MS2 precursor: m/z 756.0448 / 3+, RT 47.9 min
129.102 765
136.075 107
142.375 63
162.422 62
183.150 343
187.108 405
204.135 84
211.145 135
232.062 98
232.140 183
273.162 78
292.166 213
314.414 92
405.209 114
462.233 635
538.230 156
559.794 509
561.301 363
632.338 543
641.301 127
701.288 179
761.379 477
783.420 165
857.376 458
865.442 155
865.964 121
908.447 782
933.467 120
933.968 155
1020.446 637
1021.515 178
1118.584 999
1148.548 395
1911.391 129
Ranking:
* N[Deamidated]VADHYGVYKPLFEAVGGSGGK (0.99)
Calculated mass: 2265.1066 Da; Precursor error: +2.6 ppm; Bonds covered: 13 of 21; Protein: V-type proton ATPase subunit d 2 (ATP6V0D2, Q8N8Y2); Species: Homo sapiens; Measured neutral mass: 2265.113 Da; Order taken from the database: N1-D4, G7-V8, P11-L12, G18-G20, G21-K22
Fragment annotation: 129.102: y1-H2O, 136.075: imm. Y, 183.150: int(PL-CO), 187.108: a2, 204.135: y2, 211.145: int(PL), 292.166: int(YK), 405.209: y5, 462.233: y6, 538.230: b5, 559.794: y12++, 561.301: y7, 632.338: y8, 701.288: b6, 761.379: y9, 783.420: y16++, 857.376: b8, 908.447: y10, 933.467: y18++, 933.968: y18++ isotope, 1020.446: b9, 1118.584: y12, 1148.548: b10

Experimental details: The specimen is from Homo sapiens. Digested with trypsin. Fragmentation used: HCD.